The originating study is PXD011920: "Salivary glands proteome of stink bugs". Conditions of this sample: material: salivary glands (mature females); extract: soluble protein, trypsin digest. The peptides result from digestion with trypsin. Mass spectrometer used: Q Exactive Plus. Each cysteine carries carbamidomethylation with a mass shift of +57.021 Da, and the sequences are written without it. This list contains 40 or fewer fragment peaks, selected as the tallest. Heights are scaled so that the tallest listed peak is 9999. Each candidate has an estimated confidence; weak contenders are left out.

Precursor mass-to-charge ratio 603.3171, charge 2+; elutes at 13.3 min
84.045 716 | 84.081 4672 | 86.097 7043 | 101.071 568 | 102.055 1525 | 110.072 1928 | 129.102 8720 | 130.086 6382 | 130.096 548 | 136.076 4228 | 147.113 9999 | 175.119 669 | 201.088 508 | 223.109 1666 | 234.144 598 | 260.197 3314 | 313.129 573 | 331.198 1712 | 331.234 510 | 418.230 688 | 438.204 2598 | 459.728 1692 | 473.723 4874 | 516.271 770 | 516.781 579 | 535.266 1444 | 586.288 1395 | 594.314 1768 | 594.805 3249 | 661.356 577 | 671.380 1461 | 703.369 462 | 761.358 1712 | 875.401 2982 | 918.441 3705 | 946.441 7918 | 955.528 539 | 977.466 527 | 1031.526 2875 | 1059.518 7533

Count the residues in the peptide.
The peptide is 10 residues long.

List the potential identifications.
1. YSQRPENALK	99%

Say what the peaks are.
E-H2O immonium	84.045
K-NH3 immonium	84.081
L/I immonium	86.097
Q immonium	101.071
E immonium	102.055
y1-H2O	129.102
y1-NH3	130.086
Y immonium	136.076
y1	147.113
a2	223.109
y2	260.197
y3	331.234
b7^2	438.204
b8^2	473.723
b4	535.266
prec-H2O^2	594.314
prec-NH3^2	594.805
b6	761.358
b7	875.401
a8	918.441
b8	946.441
y8	955.528
a9	1031.526
b9	1059.518